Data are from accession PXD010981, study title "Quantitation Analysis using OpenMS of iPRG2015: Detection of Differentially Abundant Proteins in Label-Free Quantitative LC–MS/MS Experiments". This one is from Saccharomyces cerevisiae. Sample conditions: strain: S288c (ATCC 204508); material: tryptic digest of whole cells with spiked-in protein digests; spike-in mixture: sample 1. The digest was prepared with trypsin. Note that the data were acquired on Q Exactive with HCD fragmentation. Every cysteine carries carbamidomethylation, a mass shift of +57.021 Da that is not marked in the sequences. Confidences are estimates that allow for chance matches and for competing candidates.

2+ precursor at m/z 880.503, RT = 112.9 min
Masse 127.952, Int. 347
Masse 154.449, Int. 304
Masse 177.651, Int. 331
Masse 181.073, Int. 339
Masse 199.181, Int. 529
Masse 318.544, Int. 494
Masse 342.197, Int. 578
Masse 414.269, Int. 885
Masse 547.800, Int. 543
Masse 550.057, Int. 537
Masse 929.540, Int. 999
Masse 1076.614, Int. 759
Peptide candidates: {"LIDLTQFPAFVTPLGK": 0.90}
Monoisotopic mass: 1758.9920 Da; Intensity explained: 56%; Bond coverage: 4 of 15; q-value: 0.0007; Protein: Pyruvate decarboxylase isozyme 3 (PDC6, P26263); Neutral mass: 1758.991 Da; Order taken from the database: L1-D3, L4-Q6, P8-T12, P13-K16
Assigned peaks: a2 at 199.181, b3 at 342.197, y4 at 414.269, y9 at 929.540, y10 at 1076.614